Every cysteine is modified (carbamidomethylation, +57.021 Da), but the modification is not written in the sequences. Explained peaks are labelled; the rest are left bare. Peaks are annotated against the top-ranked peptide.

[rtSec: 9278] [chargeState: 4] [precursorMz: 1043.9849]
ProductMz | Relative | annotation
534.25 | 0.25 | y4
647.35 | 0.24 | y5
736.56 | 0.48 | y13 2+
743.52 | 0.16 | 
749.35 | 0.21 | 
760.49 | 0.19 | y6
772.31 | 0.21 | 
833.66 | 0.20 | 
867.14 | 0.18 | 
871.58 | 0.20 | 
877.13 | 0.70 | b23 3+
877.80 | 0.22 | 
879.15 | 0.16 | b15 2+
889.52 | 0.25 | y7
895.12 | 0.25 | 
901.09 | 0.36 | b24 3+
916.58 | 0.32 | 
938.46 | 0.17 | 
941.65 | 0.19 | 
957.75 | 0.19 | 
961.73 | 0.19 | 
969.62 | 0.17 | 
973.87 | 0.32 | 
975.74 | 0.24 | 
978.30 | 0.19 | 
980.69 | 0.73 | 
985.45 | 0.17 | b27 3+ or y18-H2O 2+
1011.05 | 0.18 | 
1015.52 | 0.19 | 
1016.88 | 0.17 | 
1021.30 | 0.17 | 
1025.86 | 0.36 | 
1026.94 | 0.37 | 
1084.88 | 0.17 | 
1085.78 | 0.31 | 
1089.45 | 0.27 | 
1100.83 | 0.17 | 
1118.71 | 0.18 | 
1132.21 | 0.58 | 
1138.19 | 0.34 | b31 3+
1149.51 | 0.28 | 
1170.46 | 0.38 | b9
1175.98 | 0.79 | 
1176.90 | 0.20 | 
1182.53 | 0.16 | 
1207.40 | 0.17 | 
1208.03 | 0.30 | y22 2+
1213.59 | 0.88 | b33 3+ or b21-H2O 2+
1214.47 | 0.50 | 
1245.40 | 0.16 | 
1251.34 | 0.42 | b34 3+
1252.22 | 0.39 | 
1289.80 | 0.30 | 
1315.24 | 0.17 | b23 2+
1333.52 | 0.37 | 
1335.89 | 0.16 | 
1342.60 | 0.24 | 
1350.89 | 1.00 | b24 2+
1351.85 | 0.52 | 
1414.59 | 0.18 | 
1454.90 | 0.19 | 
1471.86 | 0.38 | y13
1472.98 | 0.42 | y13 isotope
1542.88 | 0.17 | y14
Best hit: NHEEEM(ox)RDLQNVSTGDVNVEMNAAPGVDLTELLNNMR selected as M+2 (prob. 0.40); or NHEEEMRDLQNVSTGDVNVEM(ox)NAAPGVDLTELLNNMR selected as M+2 (prob. 0.25); or NHEEEMRDLQNVSTGDVNVEMNAAP(ox)GVDLTELLNNMR selected as M+2 (prob. 0.15); or NH(ox)EEEMRDLQNVSTGDVNVEMNAAPGVDLTELLNNMR selected as M+2 (prob. 0.05)
Positional isomers that this scan does not fully resolve.

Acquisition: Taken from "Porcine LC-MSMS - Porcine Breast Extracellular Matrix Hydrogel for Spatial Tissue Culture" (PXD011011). Taxonomy: Sus scrofa domesticus. Sample details: material: decellularized breast fatty tissue extracellular matrix. enzyme=trypsin. Recorded on LTQ Orbitrap Elite. Fragment tolerance: 0.5 m/z.